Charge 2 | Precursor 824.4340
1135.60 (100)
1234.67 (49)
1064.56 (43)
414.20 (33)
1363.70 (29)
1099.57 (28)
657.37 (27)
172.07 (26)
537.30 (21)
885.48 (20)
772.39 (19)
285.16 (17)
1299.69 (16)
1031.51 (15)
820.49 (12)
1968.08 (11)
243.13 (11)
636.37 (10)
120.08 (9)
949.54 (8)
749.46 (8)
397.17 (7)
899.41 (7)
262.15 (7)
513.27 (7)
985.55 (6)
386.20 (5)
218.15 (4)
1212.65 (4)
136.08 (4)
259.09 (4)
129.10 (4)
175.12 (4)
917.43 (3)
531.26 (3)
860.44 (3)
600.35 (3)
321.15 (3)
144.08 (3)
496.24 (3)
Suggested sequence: [+57.0215]-GGLEVADEALVGYVAK, 55%
Neutral mass: 1646.853 Da
Explained peaks:
- 1135.60: y11
- 1234.67: y12
- 1064.56: y10
- 414.20: b4
- 1363.70: y13
- 172.07: b2
- 537.30: y5
- 285.16: b3
- 820.49: y8
- 243.13: int. LE
- 636.37: y6
- 949.54: y9
- 749.46: y7
- 899.41: b9
- 513.27: b5
- 386.20: a4
- 218.15: y2
- 136.08: Y immonium
- 129.10: y1-18
- 144.08: a2

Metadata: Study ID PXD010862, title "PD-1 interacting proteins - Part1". Species sampled: Mus musculus. Sample details: material: CD4+ effector T cells; extract: Strep-Tactin affinity purification of PD-1 complexes. The peptides come from proteins digested with trypsin. Which instrument? Orbitrap Fusion Lumos. Processing: isotope clusters collapsed and converted to charge 1; other peaks left as measured.